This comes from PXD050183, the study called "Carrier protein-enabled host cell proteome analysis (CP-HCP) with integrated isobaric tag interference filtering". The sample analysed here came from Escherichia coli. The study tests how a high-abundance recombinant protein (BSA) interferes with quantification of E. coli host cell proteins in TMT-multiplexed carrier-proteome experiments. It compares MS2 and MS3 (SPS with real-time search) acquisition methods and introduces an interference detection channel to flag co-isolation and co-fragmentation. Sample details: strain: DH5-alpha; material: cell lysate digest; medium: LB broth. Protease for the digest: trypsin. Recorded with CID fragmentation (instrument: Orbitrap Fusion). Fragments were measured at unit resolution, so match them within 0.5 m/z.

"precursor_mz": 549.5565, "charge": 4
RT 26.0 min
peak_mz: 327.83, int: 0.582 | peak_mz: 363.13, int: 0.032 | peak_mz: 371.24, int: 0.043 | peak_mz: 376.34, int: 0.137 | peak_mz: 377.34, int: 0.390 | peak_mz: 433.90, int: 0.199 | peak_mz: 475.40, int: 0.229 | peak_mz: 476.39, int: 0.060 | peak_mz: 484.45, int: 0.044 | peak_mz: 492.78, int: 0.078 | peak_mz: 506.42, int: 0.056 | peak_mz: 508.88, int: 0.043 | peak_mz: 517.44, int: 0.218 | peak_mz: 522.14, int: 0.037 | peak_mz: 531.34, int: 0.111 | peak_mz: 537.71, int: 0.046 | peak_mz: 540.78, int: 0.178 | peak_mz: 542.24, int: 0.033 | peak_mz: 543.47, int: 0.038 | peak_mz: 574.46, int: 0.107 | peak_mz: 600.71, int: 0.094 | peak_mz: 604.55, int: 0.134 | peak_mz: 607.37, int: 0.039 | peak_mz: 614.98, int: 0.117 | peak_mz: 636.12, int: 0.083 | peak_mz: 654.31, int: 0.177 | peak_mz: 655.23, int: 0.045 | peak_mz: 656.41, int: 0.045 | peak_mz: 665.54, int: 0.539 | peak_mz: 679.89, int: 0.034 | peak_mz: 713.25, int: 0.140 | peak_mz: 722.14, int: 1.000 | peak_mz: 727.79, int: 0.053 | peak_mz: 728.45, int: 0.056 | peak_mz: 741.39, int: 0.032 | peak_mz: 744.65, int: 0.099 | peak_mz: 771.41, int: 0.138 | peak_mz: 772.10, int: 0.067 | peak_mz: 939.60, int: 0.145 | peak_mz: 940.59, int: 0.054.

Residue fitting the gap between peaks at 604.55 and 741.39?
Spacing 136.84 -> histidine (H), residue mass 137.06.

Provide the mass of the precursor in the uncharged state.
Mass (neutral) 2194.197 Da, computed as (m/z − 1.00728) × 4.

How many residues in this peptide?
Residues: 15.

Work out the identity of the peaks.
b(4)²⁺ (327.83), y(1) (376.34), b(5)²⁺ (377.34), b(6)²⁺ (433.90), y(2) (475.40), y(2)+i (476.39), b(7)²⁺ (484.45), y(6)²⁺ (492.78), b(3) (517.44), b(12)³⁺ (531.34), b(13)³⁺ (574.46), y(3) (604.55), y(8)²⁺ (614.98), b(4) (654.31), b(4)+i (655.23), y(9)²⁺ (665.54), y(10)²⁺ (722.14), y(4) (741.39), y(11)²⁺ (771.41)

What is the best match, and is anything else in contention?
1. (tmt)-SAEHVLTMLNEHEVK(tmt) [99%]